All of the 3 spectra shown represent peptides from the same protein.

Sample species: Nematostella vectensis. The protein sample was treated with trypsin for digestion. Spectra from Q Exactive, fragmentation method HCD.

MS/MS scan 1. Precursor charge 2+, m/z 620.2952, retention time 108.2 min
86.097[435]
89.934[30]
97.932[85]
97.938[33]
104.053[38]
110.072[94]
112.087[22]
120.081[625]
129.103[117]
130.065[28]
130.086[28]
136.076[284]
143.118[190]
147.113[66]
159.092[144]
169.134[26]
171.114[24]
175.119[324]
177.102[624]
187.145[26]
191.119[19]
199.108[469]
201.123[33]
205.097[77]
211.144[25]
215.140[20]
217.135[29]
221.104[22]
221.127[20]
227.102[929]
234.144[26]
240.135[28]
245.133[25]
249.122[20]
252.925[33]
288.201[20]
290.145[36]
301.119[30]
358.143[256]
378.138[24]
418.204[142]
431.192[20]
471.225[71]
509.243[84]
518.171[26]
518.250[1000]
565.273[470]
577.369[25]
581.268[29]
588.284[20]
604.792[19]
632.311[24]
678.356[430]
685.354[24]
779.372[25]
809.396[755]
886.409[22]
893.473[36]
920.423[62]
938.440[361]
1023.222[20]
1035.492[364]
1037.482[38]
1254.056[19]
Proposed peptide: GFPEMLFQDR
Confidence in the match: 0.99
Ions assigned:
- y8++, 518.250
- internal-PE, 227.102
- y6, 809.396
- immonium F, 120.081
- a2, 177.102
- y4, 565.273
- internal-PE-CO, 199.108
- immonium L/I, 86.097
- y5, 678.356
- y8, 1035.492
- y7, 938.440
- y1, 175.119
- internal-PEM, 358.143
- y3, 418.204
- y8-H2O++, 509.243
- b2, 205.097
- internal-PEML, 471.225
- y7-H2O, 920.423
- immonium M, 104.053
- y2, 290.145
- internal-ML-CO, 217.135
- internal-ML, 245.133
- immonium R-NH3, 112.087
- b4, 431.192

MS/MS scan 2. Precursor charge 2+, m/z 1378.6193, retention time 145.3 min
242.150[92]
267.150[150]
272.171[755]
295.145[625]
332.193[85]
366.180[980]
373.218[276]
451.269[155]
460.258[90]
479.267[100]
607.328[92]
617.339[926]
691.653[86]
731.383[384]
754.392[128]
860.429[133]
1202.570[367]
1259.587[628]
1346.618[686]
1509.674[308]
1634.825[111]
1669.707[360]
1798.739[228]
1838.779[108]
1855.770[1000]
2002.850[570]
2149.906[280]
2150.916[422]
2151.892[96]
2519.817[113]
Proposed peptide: FFAIQFFGEC[Carbamidomethyl]YSGPNMENPFTPR
Confidence in the match: 0.99
Ions assigned:
- y16, 1855.770
- b3, 366.180
- y5, 617.339
- y2, 272.171
- y12, 1346.618
- y11, 1259.587
- b2, 295.145
- y17, 2002.850
- y18 iso1, 2150.916
- y6, 731.383
- y10, 1202.570
- y14, 1669.707
- y13, 1509.674
- y18, 2149.906
- y3, 373.218
- y15, 1798.739
- a4, 451.269
- a2, 267.150
- y7, 860.429
- b6, 754.392
- b4, 479.267
- internal-IQ, 242.150
- b5, 607.328
- internal-FAIQ, 460.258

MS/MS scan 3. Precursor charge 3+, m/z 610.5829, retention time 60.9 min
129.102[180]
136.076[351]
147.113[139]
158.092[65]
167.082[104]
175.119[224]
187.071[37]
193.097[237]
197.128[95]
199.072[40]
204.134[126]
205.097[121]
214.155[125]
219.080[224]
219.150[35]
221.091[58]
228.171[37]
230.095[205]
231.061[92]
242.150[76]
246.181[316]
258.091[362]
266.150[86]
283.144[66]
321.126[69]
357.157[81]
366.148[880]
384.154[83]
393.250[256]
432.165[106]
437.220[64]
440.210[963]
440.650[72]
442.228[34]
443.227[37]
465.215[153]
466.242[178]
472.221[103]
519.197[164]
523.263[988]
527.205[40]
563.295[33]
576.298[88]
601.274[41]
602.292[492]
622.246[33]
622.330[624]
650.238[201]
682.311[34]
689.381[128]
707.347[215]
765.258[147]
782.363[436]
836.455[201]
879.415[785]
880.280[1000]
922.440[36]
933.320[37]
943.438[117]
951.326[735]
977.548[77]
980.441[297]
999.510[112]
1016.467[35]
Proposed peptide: RC[Carbamidomethyl]DSMDDAPC[Carbamidomethyl]VGGSFR
Confidence in the match: 0.99
Ions assigned:
- y5, 523.263
- y8++, 440.210
- y8, 879.415
- b8, 951.326
- y6, 622.330
- y7, 782.363
- internal-PC[Carbamidomethyl], 258.091
- internal-SM, 219.080
- y1, 175.119
- internal-PC[Carbamidomethyl]-CO, 230.095
- b5, 650.238
- y4, 466.242
- b4, 519.197
- b6, 765.258
- b3, 432.165
- internal-DD, 231.061
- internal-PC[Carbamidomethyl]V, 357.157
- b7++, 440.650
- y1-NH3, 158.092
- internal-DA, 187.071
- b8-H2O, 933.320
- a5, 622.246

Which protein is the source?
Lysozyme (NEMVEDRAFT_v1g242983, A7S5E7).

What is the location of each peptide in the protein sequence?
GFPEMLFQDR (65-74), FFAIQFFGECYSGPNMENPFTPR (113-135), RCDSMDDAPCVGGSFR (148-163).

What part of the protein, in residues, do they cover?
The coverage comes to 49 of 187 residues, or 26%.